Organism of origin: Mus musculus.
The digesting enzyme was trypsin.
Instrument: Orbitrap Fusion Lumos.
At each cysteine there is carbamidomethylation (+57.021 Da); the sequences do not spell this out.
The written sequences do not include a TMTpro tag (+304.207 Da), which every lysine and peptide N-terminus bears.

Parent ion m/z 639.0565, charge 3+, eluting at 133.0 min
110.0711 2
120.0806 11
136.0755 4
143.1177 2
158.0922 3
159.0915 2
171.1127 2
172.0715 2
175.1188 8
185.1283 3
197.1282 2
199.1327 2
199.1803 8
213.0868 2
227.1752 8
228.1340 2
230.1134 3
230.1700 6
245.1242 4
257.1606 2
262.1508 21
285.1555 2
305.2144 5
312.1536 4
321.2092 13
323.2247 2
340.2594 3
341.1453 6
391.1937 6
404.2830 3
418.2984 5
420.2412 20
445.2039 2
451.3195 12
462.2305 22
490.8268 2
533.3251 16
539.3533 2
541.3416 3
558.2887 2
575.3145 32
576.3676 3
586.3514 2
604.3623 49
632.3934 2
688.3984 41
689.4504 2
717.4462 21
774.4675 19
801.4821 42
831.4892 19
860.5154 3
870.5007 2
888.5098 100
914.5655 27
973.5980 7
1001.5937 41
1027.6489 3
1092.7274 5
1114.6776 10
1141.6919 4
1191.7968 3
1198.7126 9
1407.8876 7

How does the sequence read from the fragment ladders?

A precursor at m/z 639.0565 with charge 3+ means a neutral mass of 1914.148 Da.

In the y series, reading runs from the C-terminus and begins at water plus a proton (19.018):
y1 175.1188: +156.1010 = R
y2 262.1508: +87.0320 = S
y3 391.1937: +129.0429 = E
y4 462.2305: +71.0368 = A
y5 575.3145: +113.0840 = L/I
y6 688.3984: +113.0839 = L/I
y7 801.4821: +113.0837 = L/I
y8 914.5655: +113.0834 = L/I
y9 1027.6489: +113.0834 = L/I
y(n) 1141.6919: +114.0430 = possibly N, or G + G
y(n) 1198.7126: +57.0207 = G
Between the last y ion and the whole peptide (MH+): 716.44 = residues not identified by this step

b ions read from the N-terminal end; the starting point is a proton (1.007):
b1 420.2412: +419.2339 = possibly D, after taking off the terminal +304.21
b2 533.3251: +113.0839 = L/I
b3 604.3623: +71.0372 = A
b4 717.4462: +113.0839 = L/I
b5 774.4675: +57.0213 = G
b6 831.4892: +57.0217 = G
b7 888.5098: +57.0206 = G
b8 1001.5937: +113.0839 = L/I
b9 1114.6776: +113.0839 = L/I

Partial sequence: {419.2339}LALGGGLLLLLAESR. Any L could be I.

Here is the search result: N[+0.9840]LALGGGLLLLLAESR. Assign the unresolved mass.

419.2339 Da is [+304.2071]-N[+0.9840], whose residues add up to 419.234.
Calculated mass 1914.147 Da; observed 1914.148 Da.

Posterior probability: 0.99
Ions assigned:
143.1177 → int. LG-CO
158.0922 → y(1)-NH3
171.1127 → int. LG
172.0715 → int. GGG
175.1188 → y(1)
185.1283 → int. LA
199.1803 → int. LL-CO
227.1752 → int. LL
228.1340 → int. LGG
245.1242 → y(2)-NH3
262.1508 → y(2)
285.1555 → int. LGGG
305.2144 → whole tag
340.2594 → int. LLL
391.1937 → y(3)
420.2412 → b(1)
445.2039 → y(4)-NH3
462.2305 → y(4)
533.3251 → b(2)
558.2887 → y(5)-NH3
575.3145 → y(5)
576.3676 → a(3)
586.3514 → b(3)-H2O
604.3623 → b(3)
688.3984 → y(6)
689.4504 → a(4)
717.4462 → b(4)
774.4675 → b(5)
801.4821 → y(7)
831.4892 → b(6)
860.5154 → a(7)
870.5007 → b(7)-H2O
888.5098 → b(7)
914.5655 → y(8)
973.5980 → a(8)
1001.5937 → b(8)
1027.6489 → y(9)
1114.6776 → b(9)
1141.6919 → y(11)
1198.7126 → y(12)